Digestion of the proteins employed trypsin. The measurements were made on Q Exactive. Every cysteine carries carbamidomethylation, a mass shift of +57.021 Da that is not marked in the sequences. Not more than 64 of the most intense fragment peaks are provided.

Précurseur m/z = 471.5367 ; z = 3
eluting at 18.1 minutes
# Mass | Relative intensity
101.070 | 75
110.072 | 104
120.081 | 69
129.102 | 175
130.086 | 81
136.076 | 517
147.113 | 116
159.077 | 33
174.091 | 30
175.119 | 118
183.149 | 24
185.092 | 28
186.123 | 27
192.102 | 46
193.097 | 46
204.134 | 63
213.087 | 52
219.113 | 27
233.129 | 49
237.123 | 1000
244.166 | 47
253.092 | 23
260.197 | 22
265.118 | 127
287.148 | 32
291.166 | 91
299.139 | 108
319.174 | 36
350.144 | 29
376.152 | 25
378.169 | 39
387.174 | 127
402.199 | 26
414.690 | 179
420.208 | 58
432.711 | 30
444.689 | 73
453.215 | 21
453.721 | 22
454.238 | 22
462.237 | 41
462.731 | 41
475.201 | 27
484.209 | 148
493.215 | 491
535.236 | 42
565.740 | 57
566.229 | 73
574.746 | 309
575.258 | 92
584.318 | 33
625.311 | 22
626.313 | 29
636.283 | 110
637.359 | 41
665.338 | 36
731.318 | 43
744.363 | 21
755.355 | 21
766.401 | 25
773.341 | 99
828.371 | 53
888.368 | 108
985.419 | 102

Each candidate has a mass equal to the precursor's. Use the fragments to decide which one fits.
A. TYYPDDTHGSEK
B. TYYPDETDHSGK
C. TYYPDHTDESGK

Candidate C. Looking at matched b and y ions, we get 10 for A, 11 for B and 14 for C.

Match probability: 99%
Matched peaks: 237.123 [a2+], 136.076 [Y immonium], 493.215 [y9++], 574.746 [y10++], 129.102 [y1-H2O+], 484.209 [y9-H2O++], 387.174 [y7++], 265.118 [b2+], 147.113 [y1+], 636.283 [y6+], 888.368 [y8+], 110.072 [H immonium], 985.419 [y9+], 773.341 [y7+], 291.166 [y3+], 130.086 [y1-NH3+], 444.689 [y8++], 566.229 [y10-NH3++], 204.134 [y2+], 420.208 [y4+], 565.740 [y10-H2O++], 213.087 [internal PD], 535.236 [y5+], 378.169 [y7-H2O++], 350.144 [internal PDH], 185.092 [internal PD-CO], 186.123 [y2-H2O+], 402.199 [y4-H2O+], 376.152 [internal YPD], 253.092 [internal DH]